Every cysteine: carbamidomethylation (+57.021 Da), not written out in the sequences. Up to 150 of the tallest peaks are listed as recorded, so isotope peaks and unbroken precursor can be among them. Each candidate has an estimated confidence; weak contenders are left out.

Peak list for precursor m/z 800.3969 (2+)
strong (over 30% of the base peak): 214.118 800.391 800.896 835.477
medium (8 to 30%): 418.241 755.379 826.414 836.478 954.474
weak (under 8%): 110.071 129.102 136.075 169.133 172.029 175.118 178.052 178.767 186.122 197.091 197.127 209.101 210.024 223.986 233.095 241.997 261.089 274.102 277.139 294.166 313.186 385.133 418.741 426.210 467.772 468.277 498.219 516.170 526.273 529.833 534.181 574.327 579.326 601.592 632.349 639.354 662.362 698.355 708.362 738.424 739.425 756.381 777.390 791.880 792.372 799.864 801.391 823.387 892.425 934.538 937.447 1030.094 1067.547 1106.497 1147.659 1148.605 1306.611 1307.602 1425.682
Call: HRLSPADDELYQR
Assignment confidence: 0.90
Alternatives: -
Calculated monoisotopic mass: 1598.7801 Da | Precursor error: -0.5 ppm | Share of listed intensity explained: 43% | Neutral mass: 1598.779 Da
Peak identities: [(800.391, "p++"), (800.896, "p++ isotope"), (791.880, "p-NH3++"), (175.118, "y1"), (892.425, "b8"), (708.362, "y5"), (801.391, "p++ 2nd isotope"), (823.387, "y6"), (777.390, "b7"), (110.071, "Imm-H"), (1306.611, "y11"), (1425.682, "b12"), (579.326, "y4"), (136.075, "Imm-Y"), (277.139, "b2-NH3"), (294.166, "b2"), (662.362, "b6"), (1106.497, "y9")]

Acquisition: Species listed for the study: Homo sapiens and Mus musculus. The peptides result from digestion with trypsin. The data come from Q Exactive.